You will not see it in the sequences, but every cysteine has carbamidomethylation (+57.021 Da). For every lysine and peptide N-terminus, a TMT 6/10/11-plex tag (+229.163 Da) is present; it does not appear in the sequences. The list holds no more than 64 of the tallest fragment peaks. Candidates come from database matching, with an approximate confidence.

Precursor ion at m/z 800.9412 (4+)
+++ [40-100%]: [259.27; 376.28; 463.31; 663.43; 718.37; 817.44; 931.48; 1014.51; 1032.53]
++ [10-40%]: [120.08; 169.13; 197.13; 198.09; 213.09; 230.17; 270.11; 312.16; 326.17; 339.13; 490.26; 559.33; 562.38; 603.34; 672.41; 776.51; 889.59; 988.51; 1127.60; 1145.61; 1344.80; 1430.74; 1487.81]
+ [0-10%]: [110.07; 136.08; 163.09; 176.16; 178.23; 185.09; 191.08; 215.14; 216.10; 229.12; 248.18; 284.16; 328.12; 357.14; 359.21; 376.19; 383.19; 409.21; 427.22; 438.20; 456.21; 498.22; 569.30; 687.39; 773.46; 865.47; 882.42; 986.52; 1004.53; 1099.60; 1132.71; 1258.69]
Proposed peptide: EMIDVNTIIGDPVETPDGSVILTVSK (confidence 99%)
Mods: only the fixed ones; Elemental formula: C135[13C]8H240N30[15N]2O47S; Calculated mass: 3199.7303 Da; Matched intensity: 76%; Backbone bonds with an ion: 18 of 25; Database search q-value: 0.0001; Order not fixed by the main ion series: G10-D11, P12-T15, P16-D17, G18-V20
Annotation:
| m/z | ion |
|---|---|
| 376.28 | y1 +K |
| 463.31 | y2 +S |
| 562.38 | y3 +V |
| 663.43 | y4 +T |
| 776.51 | y5 +L |
| 889.59 | y6 +I |
| 1132.71 | y9 +GSV |
| 1344.80 | y11 +PD |
| 359.21 | b1 +E |
| 490.26 | b2 +M |
| 603.34 | b3 +I |
| 718.37 | b4 +D |
| 817.44 | b5 +V |
| 931.48 | b6 +N |
| 1032.53 | b7 +T |
| 1145.61 | b8 +I |
| 1258.69 | b9 +I |
| 1430.74 | b11 +GD |
| 1014.51 | b7-H2O |
| 1127.60 | b8-H2O |
| 1004.53 | a7 |
| 169.13 | PV-CO internal |
| 185.09 | DP-CO internal |
| 197.13 | PV internal |
| 198.09 | NT-H2O internal |
| 213.09 | DP internal |
| 215.14 | TI internal |
| 216.10 | NT internal |
| 229.12 | ID internal |
| 270.11 | GDP internal |
| 312.16 | DPV internal |
| 326.17 | PVE internal |
| 357.14 | PDGS internal |
| 383.19 | IGDP internal |
| 427.22 | PVET internal |
| 456.21 | PDGSV internal |
| 569.30 | PDGSVI internal |
| 230.17 | intact tag |

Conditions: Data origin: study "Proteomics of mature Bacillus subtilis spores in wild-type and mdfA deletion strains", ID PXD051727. The biological material was derived from Bacillus subtilis PY79. Experimental condition: strain: PY79; material: mature spores; extract: high pH reversed-phase peptide fraction; fraction: 4. The digestion used trypsin. The measurements were made on Orbitrap Fusion.